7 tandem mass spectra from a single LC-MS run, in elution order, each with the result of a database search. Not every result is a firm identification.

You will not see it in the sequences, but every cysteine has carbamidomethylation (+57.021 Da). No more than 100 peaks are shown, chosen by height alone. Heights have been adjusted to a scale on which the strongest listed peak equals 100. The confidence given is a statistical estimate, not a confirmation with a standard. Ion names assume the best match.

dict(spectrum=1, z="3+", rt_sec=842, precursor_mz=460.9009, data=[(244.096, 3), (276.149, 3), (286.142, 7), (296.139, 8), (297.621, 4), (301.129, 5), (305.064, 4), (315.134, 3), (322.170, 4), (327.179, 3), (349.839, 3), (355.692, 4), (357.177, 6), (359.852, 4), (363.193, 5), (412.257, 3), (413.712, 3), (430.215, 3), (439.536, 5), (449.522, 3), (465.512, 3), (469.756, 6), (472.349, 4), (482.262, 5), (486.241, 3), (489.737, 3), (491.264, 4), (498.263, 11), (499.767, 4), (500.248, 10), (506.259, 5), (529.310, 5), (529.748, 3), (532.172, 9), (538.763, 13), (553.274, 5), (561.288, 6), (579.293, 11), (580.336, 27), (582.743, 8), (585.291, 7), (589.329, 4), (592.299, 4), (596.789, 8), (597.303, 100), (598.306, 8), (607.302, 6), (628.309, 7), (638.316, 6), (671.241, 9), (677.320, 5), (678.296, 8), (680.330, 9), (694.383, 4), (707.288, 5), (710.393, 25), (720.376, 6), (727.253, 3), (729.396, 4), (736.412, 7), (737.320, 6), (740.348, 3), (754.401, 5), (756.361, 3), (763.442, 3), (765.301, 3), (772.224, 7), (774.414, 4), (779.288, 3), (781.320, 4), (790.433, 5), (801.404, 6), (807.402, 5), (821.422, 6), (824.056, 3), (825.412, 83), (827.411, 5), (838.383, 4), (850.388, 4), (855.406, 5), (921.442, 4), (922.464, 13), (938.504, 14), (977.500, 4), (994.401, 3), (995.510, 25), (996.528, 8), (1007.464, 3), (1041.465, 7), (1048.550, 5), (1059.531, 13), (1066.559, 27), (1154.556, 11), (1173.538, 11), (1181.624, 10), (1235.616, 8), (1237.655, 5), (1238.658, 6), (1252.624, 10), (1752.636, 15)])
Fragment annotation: 363.193 (y3), 500.248 (y4), 597.303 (y5), 710.393 (y6), 355.692 (y6(2+)), 825.412 (y7), 938.504 (y8), 469.756 (y8(2+)), 995.510 (y9), 498.263 (y9(2+)), 1066.559 (y10), 1252.624 (y12), 315.134 (b4), 553.274 (b12(2+)), 579.293 (y5-H2O), 807.402 (y7-H2O), 977.500 (y9-H2O), 1048.550 (y10-H2O), 1235.616 (y12-NH3), 244.096 (DAG internal), 286.142 (GLD internal), 357.177 (DAGL internal), 598.306 (y5 iso1)
Proposed peptide: GAADAGLDIPHSEK (very strong, 99%)
Calculated mass: 1379.6681 Da | Share of listed intensity explained: 46% | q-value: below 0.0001 | Observed mass: 1379.681 Da

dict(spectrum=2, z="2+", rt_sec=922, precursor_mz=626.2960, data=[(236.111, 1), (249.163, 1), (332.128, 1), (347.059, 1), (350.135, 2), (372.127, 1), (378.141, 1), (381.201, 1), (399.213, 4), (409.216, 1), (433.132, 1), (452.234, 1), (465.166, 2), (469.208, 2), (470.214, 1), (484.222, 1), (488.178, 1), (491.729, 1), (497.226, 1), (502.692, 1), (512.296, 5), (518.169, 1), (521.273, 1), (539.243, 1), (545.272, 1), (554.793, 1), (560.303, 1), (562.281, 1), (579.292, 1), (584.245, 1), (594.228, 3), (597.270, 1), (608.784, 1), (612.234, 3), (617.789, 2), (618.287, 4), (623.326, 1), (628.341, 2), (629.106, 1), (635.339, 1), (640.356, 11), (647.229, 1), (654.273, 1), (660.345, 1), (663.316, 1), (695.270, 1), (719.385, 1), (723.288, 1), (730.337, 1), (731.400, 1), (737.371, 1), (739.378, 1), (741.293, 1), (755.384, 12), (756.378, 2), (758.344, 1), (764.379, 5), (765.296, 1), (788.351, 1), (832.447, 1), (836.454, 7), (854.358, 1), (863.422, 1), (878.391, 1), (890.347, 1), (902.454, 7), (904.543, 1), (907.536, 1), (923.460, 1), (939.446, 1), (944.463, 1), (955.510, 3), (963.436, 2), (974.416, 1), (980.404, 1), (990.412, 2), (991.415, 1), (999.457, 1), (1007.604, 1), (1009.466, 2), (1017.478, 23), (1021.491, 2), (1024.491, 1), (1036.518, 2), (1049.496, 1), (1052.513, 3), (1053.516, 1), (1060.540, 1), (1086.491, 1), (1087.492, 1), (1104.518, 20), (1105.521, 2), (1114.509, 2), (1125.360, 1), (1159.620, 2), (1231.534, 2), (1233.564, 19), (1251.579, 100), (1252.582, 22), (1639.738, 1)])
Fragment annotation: 399.213 (y3), 512.296 (y4), 640.356 (y5), 755.384 (y6), 902.454 (y7), 1017.478 (y8), 1104.518 (y9), 350.135 (b3), 612.234 (b5), 539.243 (b9(2+)), 381.201 (y3-H2O), 623.326 (y5-NH3), 737.371 (y6-H2O), 1086.491 (y9-H2O), 1087.492 (y9-NH3), 332.128 (b3-H2O), 594.228 (b5-H2O), 617.789 (p-NH3(2+)), 1251.579 (p), 465.166 (SDFD internal), 1105.521 (y9 iso1), 1252.582 (p iso1)
Proposed peptide: FSDFDQLHSR (very strong, 99%)
Calculated mass: 1250.5680 Da | Share of listed intensity explained: 67% | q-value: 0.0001 | Observed mass: 1250.577 Da

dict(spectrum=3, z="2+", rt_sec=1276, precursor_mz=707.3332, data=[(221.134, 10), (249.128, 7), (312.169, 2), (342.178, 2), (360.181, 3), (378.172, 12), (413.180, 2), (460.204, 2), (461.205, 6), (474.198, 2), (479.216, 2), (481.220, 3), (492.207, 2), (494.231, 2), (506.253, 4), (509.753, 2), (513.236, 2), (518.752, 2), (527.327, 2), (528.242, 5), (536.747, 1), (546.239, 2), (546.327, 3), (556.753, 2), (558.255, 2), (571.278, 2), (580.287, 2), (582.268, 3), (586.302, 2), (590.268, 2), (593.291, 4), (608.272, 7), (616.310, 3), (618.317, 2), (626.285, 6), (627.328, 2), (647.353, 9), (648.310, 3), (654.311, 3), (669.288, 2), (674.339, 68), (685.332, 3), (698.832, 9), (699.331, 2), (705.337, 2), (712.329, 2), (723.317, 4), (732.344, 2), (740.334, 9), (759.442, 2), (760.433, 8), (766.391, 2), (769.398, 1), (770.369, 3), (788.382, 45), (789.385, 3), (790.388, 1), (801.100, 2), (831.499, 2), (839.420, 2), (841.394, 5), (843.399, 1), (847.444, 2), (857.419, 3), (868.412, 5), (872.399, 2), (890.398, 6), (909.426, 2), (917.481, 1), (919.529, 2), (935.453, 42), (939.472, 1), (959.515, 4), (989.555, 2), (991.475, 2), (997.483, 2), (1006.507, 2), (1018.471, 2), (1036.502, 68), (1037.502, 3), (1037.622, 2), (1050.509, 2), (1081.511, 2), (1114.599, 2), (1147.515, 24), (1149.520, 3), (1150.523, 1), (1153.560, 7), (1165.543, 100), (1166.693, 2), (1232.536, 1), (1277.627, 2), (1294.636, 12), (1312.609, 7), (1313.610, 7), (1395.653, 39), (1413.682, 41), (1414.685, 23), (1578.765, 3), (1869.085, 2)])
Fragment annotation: 506.253 (y4), 674.339 (y6), 788.382 (y7), 935.453 (y8), 1036.502 (y9), 518.752 (y9(2+)), 1165.543 (y10), 1312.609 (y11), 249.128 (b2), 378.172 (b3), 479.216 (b4), 626.285 (b5), 740.334 (b6), 770.369 (y7-H2O), 509.753 (y9-H2O(2+)), 461.205 (b4-H2O), 608.272 (b5-H2O), 890.398 (b8-H2O), 712.329 (a6), 789.385 (y7 iso1), 790.388 (y7 iso2), 1037.502 (y9 iso1), 1313.610 (y11 iso1)
Proposed peptide: TFETFNPATEEK (very strong, 99%)
Calculated mass: 1412.6460 Da | Share of listed intensity explained: 55% | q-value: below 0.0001 | Observed mass: 1412.652 Da

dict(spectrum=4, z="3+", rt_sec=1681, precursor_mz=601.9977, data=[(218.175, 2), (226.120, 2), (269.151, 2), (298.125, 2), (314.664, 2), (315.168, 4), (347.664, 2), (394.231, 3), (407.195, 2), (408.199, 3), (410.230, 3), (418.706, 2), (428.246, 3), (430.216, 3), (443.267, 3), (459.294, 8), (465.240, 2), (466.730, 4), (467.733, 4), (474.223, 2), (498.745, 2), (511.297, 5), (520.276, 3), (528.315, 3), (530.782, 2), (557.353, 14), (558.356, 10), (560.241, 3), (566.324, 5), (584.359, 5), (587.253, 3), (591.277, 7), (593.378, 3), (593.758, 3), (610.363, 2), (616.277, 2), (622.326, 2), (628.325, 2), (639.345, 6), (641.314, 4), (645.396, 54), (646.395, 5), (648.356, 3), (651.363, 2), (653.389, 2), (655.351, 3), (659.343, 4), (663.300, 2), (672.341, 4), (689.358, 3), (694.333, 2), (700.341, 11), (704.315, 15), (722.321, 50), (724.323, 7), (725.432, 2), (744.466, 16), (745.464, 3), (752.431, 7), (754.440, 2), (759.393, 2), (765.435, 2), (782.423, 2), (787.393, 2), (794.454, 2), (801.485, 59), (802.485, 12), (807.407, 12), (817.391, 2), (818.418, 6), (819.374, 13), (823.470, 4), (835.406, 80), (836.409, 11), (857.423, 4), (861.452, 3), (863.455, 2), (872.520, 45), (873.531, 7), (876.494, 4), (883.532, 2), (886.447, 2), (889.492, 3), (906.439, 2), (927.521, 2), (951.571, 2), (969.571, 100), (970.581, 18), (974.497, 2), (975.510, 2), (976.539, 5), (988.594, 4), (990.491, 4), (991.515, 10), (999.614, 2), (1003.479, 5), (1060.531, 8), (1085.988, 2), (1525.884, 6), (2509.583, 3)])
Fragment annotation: 459.294 (y4), 645.396 (y6), 744.466 (y7), 801.485 (y8), 872.520 (y9), 969.571 (y10), 1525.884 (y15), 407.195 (b3), 591.277 (b5), 722.321 (b6), 835.406 (b7), 466.730 (b8(2+)), 1060.531 (b10), 428.246 (y9-NH3(2+)), 951.571 (y10-H2O), 754.440 (y15-H2O(2+)), 704.315 (b6-H2O), 817.391 (b7-H2O), 807.407 (a7), 226.120 (PAG internal), 315.168 (SVQ internal), 646.395 (y6 iso1), 745.464 (y7 iso1), 802.485 (y8 iso1), 836.409 (b7 iso1), 873.531 (y9 iso1), 970.581 (y10 iso1)
Proposed peptide: YDKPSMLPAGVSVQIAK (very strong, 99%)
Calculated mass: 1802.9601 Da | Share of listed intensity explained: 67% | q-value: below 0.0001 | Observed mass: 1802.971 Da

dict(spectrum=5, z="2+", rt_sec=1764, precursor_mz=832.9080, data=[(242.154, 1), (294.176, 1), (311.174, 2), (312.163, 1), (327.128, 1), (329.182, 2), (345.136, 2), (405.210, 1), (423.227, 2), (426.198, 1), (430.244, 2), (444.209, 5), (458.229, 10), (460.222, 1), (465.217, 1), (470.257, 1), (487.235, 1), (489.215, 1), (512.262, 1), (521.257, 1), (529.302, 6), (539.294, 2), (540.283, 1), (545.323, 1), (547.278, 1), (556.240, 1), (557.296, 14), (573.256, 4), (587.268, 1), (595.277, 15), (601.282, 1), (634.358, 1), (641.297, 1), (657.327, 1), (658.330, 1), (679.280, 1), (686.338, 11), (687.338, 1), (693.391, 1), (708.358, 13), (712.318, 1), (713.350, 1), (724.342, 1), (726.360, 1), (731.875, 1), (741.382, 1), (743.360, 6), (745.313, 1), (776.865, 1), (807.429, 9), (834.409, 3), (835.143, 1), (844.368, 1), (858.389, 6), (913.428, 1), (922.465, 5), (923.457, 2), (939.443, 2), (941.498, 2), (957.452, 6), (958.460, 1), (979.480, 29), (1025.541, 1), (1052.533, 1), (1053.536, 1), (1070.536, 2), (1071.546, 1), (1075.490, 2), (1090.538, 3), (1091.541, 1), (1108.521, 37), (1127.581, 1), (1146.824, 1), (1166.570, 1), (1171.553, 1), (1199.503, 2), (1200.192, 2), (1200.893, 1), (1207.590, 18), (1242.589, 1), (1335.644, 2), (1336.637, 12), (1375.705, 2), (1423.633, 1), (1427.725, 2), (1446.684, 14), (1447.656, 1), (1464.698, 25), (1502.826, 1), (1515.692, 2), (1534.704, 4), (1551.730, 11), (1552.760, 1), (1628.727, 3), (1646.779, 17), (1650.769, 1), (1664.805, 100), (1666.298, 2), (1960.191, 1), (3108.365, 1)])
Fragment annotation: 423.227 (y3), 595.277 (y5), 708.358 (y6), 807.429 (y7), 922.465 (y8), 979.480 (y9), 1108.521 (y10), 1207.590 (y11), 1336.637 (y12), 1464.698 (y13), 1551.730 (y14), 329.182 (b3), 458.229 (b4), 557.296 (b5), 686.338 (b6), 743.360 (b7), 858.389 (b8), 957.452 (b9), 1070.536 (b10), 1127.581 (b11), 1242.589 (b12), 405.210 (y3-H2O), 1446.684 (y13-H2O), 1447.656 (y13-NH3), 724.342 (y13-NH3(2+)), 1534.704 (y14-NH3), 311.174 (b3-H2O), 312.163 (b3-NH3), 539.294 (b5-H2O), 939.443 (b9-H2O), 1052.533 (b10-H2O), 529.302 (a5), 1664.805 (p), 444.209 (SQEV internal), 687.338 (b6 iso1), 958.460 (b9 iso1), 1053.536 (b10-H2O iso1), 1071.546 (b10 iso1)
Proposed peptide: ISQEVEGDVLGDEFK (very strong, 99%)
Calculated mass: 1663.7941 Da | Share of listed intensity explained: 81% | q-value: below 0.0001 | Observed mass: 1663.801 Da

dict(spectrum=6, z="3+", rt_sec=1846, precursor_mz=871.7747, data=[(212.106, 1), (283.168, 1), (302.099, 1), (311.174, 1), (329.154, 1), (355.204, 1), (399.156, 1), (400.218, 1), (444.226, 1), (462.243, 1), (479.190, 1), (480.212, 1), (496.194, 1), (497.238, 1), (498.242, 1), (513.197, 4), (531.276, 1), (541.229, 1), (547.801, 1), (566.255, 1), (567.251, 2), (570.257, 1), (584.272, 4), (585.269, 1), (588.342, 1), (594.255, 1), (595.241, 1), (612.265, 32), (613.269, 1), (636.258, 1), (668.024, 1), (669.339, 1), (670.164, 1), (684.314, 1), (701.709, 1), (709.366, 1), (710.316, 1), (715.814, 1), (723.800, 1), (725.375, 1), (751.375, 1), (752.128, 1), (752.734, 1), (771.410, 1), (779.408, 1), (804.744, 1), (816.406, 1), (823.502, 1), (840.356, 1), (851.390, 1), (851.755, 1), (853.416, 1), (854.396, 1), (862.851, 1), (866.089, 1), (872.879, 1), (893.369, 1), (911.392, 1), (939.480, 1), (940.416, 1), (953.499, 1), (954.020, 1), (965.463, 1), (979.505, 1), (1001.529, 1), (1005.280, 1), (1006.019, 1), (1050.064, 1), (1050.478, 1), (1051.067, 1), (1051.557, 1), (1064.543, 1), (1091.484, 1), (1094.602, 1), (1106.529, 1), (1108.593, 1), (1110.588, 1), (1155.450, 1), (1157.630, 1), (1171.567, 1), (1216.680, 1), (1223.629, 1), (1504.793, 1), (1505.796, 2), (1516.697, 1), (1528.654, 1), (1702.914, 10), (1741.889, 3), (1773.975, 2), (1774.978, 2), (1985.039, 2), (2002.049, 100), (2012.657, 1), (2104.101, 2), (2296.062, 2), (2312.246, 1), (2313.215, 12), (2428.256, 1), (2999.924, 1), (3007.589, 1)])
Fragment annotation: 1094.602 (y11), 547.801 (y11(2+)), 1223.629 (y12), 1702.914 (y17), 1773.975 (y18), 2002.049 (y20), 1001.529 (y20(2+)), 2312.246 (y23), 771.410 (y23(3+)), 302.099 (b3), 399.156 (b4), 513.197 (b5), 612.265 (b6), 840.356 (b8), 911.392 (b9), 1106.529 (b22(2+)), 1985.039 (y20-NH3), 594.255 (b6-H2O), 595.241 (b6-NH3), 1091.484 (b11-H2O), 584.272 (a6), 866.089 (p-NH3(3+)), 212.106 (PN internal), 311.174 (PNV internal), 498.242 (PMAPT internal), 613.269 (b6 iso1), 1774.978 (y18 iso1)
Proposed peptide: ADDPNVPMAPTPAIEGVDHNGLVVGK (weak, 60%)
Observed mass: 2612.302 Da

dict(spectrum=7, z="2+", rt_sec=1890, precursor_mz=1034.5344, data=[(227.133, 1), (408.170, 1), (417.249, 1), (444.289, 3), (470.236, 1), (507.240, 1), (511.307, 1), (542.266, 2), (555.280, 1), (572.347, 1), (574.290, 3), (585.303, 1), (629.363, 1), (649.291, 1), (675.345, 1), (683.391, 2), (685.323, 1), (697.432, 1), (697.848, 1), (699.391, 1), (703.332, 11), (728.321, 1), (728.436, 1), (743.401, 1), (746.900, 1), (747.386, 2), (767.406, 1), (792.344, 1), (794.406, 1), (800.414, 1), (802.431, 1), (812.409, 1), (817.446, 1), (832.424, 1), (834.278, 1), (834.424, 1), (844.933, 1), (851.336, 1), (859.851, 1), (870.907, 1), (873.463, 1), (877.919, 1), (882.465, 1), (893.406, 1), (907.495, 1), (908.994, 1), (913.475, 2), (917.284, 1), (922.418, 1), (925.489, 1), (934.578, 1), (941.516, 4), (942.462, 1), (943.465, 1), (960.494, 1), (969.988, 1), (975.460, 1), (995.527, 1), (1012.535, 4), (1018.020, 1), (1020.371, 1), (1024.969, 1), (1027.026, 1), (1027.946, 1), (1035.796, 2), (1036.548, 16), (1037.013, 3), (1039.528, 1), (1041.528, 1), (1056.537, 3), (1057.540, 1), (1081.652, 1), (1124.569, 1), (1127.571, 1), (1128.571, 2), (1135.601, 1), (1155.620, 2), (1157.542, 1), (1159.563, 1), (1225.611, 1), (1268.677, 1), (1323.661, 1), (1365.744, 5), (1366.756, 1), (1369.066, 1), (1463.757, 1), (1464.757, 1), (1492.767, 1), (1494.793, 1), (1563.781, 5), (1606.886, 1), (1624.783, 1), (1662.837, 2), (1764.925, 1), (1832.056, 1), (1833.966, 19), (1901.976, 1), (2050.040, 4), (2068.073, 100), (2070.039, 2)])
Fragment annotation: 444.289 (y4), 572.347 (y5), 629.363 (y6), 743.401 (y7), 941.516 (y9), 1056.537 (y10), 1155.620 (y11), 1268.677 (y12), 1365.744 (y13), 1494.793 (y14), 812.409 (y15(2+)), 1833.966 (y17), 574.290 (b5), 703.332 (b6), 913.475 (b8), 1012.535 (b9), 1127.571 (b10), 1624.783 (b15), 1039.528 (y10-NH3), 685.323 (b6-H2O), 2068.073 (p), 1057.540 (y10 iso1), 1366.756 (y13 iso1)
Proposed peptide: FSPIEEPLVDPTNGQPVTK (strong, 90%)
Calculated mass: 2067.0524 Da | Share of listed intensity explained: 66% | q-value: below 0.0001 | Observed mass: 2067.054 Da

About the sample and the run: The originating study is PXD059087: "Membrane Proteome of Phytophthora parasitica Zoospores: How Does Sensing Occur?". Origin (species): Phytophthora nicotianae. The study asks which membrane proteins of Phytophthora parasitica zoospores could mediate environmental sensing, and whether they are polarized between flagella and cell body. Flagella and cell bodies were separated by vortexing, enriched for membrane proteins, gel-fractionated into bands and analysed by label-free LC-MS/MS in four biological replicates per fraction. Sample details: material: zoospore flagella membrane fraction; time: zoospore stage; medium: V8 liquid medium, then 2% water agar for 7 days, zoospores released in water; extract: membrane-enriched (Mem-PER), SDS-PAGE gel band in-gel tryptic digest. The protein sample was treated with trypsin for digestion. Instrument of acquisition: timsTOF Pro.